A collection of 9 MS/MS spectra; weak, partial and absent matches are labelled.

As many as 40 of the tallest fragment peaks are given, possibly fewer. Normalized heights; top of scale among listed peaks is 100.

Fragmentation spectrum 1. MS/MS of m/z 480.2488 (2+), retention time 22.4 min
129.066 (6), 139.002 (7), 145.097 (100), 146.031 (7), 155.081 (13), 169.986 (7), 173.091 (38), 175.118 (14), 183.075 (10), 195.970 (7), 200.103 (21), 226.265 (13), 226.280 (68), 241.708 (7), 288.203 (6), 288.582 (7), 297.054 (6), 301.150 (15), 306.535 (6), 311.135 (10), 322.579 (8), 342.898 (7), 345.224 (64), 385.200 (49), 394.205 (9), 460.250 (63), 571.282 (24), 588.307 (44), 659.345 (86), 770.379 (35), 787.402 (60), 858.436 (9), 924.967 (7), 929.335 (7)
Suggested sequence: TAQAQN[+0.9840]GLR [99%]
Ions assigned: a2 145.097, y6 659.345, y3 345.224, y4 460.250, y7 787.402, y5 588.307, b2 173.091, y7-NH3 770.379, y5-NH3 571.282, AQ internal 200.103, b3 301.150, y1 175.118, b2-H2O 155.081, y7++ 394.205, y8 858.436, y2 288.203

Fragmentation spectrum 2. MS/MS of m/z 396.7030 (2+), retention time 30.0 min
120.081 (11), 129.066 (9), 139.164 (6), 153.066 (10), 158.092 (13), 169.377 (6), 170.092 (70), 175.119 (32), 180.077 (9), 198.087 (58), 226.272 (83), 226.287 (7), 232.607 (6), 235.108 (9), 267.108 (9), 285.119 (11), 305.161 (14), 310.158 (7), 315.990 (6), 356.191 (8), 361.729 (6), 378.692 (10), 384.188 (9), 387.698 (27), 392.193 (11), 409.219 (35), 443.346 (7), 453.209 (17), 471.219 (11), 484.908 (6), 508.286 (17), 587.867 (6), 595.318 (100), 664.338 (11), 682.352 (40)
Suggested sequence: QS[-18.0106]SVSFR [45%]
Ions assigned: y5 595.318, a2 170.092, b2 198.087, y3 409.219, y1 175.119, prec-H2O++ 387.698, b5-H2O 453.209, y4 508.286, y2-NH3 305.161, y1-NH3 158.092, y3-NH3 392.193, b5 471.219, y6 664.338, immonium F 120.081, b3 285.119, b2-H2O 180.077, b4 384.188, SF internal 235.108, b3-H2O 267.108, a4 356.191

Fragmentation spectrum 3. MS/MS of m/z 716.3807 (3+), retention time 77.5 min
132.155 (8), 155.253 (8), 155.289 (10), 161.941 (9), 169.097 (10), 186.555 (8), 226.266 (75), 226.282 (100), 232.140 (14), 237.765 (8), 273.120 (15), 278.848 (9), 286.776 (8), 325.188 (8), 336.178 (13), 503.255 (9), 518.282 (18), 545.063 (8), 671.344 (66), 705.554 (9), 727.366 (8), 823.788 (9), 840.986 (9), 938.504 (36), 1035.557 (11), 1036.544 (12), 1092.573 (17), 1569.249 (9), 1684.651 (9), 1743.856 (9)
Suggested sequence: SGQLAGVAAGGSVGPPAVPAVGN[+0.9840]GR [90%]
Ions assigned: y7 671.344, y10 938.504, y11++ 518.282, y12 1092.573, b3 273.120, y2 232.140, y7++ 336.178, y11 1035.557, y5 503.255, PAVG internal 325.188

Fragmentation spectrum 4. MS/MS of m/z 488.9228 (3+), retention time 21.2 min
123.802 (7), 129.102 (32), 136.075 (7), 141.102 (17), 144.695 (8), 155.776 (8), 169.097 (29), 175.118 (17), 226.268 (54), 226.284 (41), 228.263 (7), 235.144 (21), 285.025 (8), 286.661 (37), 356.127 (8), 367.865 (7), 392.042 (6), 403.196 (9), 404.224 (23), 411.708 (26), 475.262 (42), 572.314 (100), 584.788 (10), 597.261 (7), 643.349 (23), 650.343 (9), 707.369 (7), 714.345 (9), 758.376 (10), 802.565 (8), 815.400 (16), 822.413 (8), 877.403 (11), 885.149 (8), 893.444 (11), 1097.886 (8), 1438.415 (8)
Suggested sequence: PAKPAGQGDAPATGAR [99%]
Ions assigned: y6 572.314, y5 475.262, y6++ 286.661, b2 169.097, b9++ 411.708, y4 404.224, y7 643.349, y1 175.118, a2 141.102, y9 815.400, b10 893.444, y13++ 584.788, y8 758.376, b9-NH3++ 403.196, b9 822.413

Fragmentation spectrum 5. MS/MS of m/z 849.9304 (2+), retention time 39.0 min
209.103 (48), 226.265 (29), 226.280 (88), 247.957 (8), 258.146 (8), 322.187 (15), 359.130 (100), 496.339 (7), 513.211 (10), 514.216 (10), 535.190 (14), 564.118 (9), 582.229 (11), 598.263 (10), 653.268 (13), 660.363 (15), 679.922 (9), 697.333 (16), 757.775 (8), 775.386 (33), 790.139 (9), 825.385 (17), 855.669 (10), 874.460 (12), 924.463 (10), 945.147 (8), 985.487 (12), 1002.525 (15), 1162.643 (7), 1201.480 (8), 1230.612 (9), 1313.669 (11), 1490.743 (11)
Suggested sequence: AHLM[+15.9949]EVQVN[+0.9840]GGTVAQK [98%]
Ions assigned: b2 209.103, y8 775.386, b7 825.385, b6 697.333, b3 322.187, y7 660.363, y10 1002.525, y10-NH3 985.487, y9 874.460, y14 1490.743, y13-CH4SO 1313.669, b8 924.463, b5 598.263, y12 1230.612, y2-NH3 258.146

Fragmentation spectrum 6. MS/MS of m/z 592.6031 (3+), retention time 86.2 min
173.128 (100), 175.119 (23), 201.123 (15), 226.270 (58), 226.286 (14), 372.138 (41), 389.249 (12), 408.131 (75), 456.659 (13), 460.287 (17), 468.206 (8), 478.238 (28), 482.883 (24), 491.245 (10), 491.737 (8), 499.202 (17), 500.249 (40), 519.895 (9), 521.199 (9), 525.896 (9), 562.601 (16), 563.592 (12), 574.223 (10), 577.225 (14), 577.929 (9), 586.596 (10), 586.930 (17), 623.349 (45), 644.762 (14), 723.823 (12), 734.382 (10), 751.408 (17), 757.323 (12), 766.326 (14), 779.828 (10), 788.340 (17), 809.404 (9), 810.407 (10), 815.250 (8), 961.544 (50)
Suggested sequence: SLETC[+57.0215]ADPLQYATLR with a calcium ion in place of two protons (+37.947 Da); the site is not settled [90%]
Ions assigned: a2 173.128, y8 961.544, y5 623.349, y12+++ 482.883, y1 175.119, y4 460.287, y6 751.408, prec-NH3+++ 586.930, y13++ 788.340, b2 201.123, y14+++ 563.592, y12++ 723.823, y3 389.249, prec-H2O+++ 586.596, y13-NH3++ 779.828, y6-NH3 734.382, y13+++ 525.896, b7 815.250

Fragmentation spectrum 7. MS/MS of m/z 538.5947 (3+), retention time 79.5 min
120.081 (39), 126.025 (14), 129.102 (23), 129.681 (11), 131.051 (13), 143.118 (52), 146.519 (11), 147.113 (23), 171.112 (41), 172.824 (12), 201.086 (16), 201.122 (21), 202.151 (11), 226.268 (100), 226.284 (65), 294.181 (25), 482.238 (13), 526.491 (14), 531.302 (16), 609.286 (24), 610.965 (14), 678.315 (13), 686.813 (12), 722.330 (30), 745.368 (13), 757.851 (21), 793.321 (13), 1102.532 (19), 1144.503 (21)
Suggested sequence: VAAEVDGEVLGEEFK with a sodium ion in place of a proton (+21.982 Da) (unlocalised) [90%]
Ions assigned: a2 143.118, b2 171.112, immonium F 120.081, y13++ 722.330, y2 294.181, y5 609.286, y1-H2O 129.102, y1 147.113, y10 1144.503, y14++ 757.851, AE internal 201.086, y12++ 686.813

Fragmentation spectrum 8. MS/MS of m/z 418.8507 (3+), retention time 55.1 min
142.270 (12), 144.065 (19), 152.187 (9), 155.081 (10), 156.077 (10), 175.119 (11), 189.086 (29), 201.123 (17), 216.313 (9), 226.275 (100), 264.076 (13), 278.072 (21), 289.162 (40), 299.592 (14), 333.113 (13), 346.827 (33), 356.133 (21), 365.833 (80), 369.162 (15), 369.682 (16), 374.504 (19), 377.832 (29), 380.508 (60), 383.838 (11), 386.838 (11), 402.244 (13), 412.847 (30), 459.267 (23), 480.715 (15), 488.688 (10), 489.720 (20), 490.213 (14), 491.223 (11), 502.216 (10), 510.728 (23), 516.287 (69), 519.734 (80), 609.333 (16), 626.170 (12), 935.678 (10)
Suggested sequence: DTGGGEALGGLGGR + a calcium ion in place of two protons (+37.947 Da) (site open) [90%]
Ions assigned: y12++ 519.734, y6 516.287, y13+++ 380.508, y3 289.162, y12+++ 346.827, prec-H2O+++ 412.847, a2 189.086, y5 459.267, y12-H2O++ 510.728, y4 402.244, b7 626.170, y1 175.119, y11++ 491.223

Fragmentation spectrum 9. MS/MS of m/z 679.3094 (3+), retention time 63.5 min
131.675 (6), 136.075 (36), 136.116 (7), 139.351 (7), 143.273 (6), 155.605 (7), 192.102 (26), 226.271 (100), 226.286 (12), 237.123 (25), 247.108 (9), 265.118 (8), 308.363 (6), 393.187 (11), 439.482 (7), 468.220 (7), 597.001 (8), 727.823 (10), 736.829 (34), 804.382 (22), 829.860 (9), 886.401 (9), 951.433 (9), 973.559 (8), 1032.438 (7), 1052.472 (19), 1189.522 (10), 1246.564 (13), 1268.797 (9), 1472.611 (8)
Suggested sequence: YTIGEPEGHTEW[+15.9949]VSC[+57.0215]VR [35%]
Ions assigned: immonium Y 136.075, y12++ 736.829, a2 237.123, y6-H2O 804.382, y8 1052.472, y10 1246.564, y9 1189.522, y12-H2O++ 727.823, y15++ 886.401, y14++ 829.860, y7 951.433, b2-H2O 247.108, b2 265.118

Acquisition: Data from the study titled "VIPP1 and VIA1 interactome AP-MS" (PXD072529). The study's record names Synechocystis sp. PCC 6803 and Chlamydomonas reinhardtii. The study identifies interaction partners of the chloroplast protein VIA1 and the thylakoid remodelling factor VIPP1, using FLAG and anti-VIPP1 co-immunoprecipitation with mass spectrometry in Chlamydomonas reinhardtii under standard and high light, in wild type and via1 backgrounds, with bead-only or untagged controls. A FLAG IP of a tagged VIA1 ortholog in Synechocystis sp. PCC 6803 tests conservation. Sample conditions: extract: co-immunoprecipitation eluate, in-gel trypsin digest. Proteolytic enzyme: trypsin. Fragmentation was carried out by HCD.